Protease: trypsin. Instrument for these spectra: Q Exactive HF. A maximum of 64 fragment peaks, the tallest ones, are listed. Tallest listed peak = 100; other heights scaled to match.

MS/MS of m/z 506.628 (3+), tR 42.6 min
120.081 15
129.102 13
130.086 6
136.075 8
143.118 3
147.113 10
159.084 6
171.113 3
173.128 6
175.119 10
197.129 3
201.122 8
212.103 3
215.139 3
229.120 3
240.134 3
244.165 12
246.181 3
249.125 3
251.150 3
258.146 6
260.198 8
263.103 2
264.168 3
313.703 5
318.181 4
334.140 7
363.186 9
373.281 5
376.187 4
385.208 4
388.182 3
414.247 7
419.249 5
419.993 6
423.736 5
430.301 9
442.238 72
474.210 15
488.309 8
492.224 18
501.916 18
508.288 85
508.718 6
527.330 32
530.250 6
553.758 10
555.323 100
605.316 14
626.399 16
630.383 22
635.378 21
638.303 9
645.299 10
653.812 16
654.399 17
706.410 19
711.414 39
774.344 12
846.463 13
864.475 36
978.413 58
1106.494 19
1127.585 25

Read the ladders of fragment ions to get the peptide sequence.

The precursor's neutral mass is 1516.862 Da, given m/z 506.628 and charge 3+.

Reading the y ions from the C-terminus, with water plus a proton (19.018) as the start:
y1 147.113: +128.095 = K
y2 260.198: +113.085 = L/I
y3 373.281: +113.083 = L/I
y4 488.309: +115.028 = D
y5 635.378: +147.069 = F
y6 706.410: +71.032 = A
y8 864.475: +158.065 = a mass that would fit A + S, or G + T
From the last y ion up to MH+: 653.39 = a gap, left open

Reading from the N-terminal end, the b series starts at a proton (1.007):
b 442.238: +441.231 = a gap, left open
b 555.323: +113.085 = L/I
b 654.399: +99.076 = V
b 711.414: +57.015 = G

Across the two ladders, b 711.414 to the complement of y 706.410: 101.05 = T

Combined: (441.231 Da)LVGTAFDLLK. These steps give only the mass of each gap. Each L may be isoleucine.

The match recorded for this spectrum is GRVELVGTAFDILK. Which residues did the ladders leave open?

441.231 Da is GRVE, whose residues add up to 441.234.
Calculated mass 1516.861 Da; observed 1516.862 Da.

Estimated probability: 0.99
Fragment assignments:
- 555.323: b5
- 442.238: b4
- 711.414: b7
- 864.475: y8
- 527.330: a5
- 1127.585: b11-H2O
- 635.378: y5
- 706.410: y6
- 654.399: b6
- 626.399: a6
- 120.081: F immonium
- 846.463: y8-H2O
- 129.102: y1-H2O
- 147.113: y1
- 488.309: y4
- 201.122: int. VE-CO
- 260.198: y2
- 414.247: a4
- 334.140: int. AFD
- 130.086: y1-NH3
- 258.146: int. VGT
- 373.281: y3
- 423.736: y8-H2O++
- 376.187: int. FDI
- 240.134: int. VGT-H2O
- 229.120: int. VE
- 263.103: int. FD